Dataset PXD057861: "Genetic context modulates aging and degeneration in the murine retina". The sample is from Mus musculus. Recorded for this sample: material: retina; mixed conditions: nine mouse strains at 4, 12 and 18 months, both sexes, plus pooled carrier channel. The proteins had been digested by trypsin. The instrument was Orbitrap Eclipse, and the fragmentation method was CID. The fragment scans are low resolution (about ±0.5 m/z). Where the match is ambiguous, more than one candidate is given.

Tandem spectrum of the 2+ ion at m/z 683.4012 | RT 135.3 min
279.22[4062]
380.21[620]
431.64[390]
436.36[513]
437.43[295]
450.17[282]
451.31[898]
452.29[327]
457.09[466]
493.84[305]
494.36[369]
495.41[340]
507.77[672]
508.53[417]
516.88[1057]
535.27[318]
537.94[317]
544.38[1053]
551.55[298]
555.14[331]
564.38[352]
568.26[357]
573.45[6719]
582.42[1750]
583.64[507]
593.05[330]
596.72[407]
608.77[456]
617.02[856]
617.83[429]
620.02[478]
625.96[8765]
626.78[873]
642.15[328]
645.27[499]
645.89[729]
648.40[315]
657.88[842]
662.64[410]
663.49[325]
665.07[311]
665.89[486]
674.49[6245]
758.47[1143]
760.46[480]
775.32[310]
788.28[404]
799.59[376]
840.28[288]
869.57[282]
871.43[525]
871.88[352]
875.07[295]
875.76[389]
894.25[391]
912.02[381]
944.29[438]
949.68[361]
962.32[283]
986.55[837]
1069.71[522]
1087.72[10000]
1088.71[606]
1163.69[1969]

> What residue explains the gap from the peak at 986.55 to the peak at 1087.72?
Observed 101.17, residue mass 101.05, matched to threonine (T).

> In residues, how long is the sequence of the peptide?
The peptide has 9 residues.

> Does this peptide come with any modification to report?
Yes, a TMTpro tag on the N-terminus.

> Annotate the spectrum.
y2 +PY (279.22), y3 +T (380.21), b4 (758.47), b6 +LD (986.55), b7 +T (1087.72), b7-H2O (1069.71), parent-H2O++ (674.49), b7 isotope (1088.71)

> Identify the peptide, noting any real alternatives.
{"(tmtpro)-LLQVLDTPY": "95%"}

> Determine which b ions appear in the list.
b4, b6 and b7.